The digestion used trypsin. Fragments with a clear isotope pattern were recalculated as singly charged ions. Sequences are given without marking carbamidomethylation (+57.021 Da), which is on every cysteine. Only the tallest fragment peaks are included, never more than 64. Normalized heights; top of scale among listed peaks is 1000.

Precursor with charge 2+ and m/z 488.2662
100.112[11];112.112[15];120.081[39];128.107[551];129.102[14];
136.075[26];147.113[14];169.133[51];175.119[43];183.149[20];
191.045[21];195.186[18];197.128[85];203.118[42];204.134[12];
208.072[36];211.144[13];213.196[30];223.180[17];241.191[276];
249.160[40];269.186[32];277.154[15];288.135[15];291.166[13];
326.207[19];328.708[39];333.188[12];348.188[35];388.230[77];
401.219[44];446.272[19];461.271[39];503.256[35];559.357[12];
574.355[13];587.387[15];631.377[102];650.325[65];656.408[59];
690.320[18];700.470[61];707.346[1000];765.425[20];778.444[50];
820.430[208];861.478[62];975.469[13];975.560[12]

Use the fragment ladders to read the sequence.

Precursor neutral mass is 974.518 Da (m/z 488.2662, charge state 2+).

The y ions, taken from the C-terminus, build up from water plus a proton (19.018):
y1 175.119: +156.101 = R
y3 388.230: +213.111 = a gap that fits G + R, or N + V (order open)
y4 503.256: +115.026 = D
y5 650.325: +147.069 = F
y6 707.346: +57.021 = G
y7 820.430: +113.084 = L/I
Delta (MH+ - last y): 155.10 = L/I with the terminal +42.01

Starting from a proton (1.007), the b series reads from the N-terminus:
b ion 269.186: +268.179 = a gap (residues unknown)
b ion 326.207: +57.021 = G

Sequence with mass gaps: [Acetyl]-LLGFD[213.111 Da]R. Mass does not tell L from I, so L stands for either.

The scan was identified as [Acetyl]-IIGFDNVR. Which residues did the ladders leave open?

213.111 Da is NV, whose residues add up to 213.111.
Calculated mass 974.519 Da; observed 974.518 Da.

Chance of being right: 85%
Peak identities: 120.081: Imm-F; 128.107: a1; 175.119: y1; 241.191: a2; 269.186: b2; 326.207: b3; 388.230: y3; 503.256: y4; 650.325: y5; 690.320: y6-NH3; 707.346: y6; 820.430: y7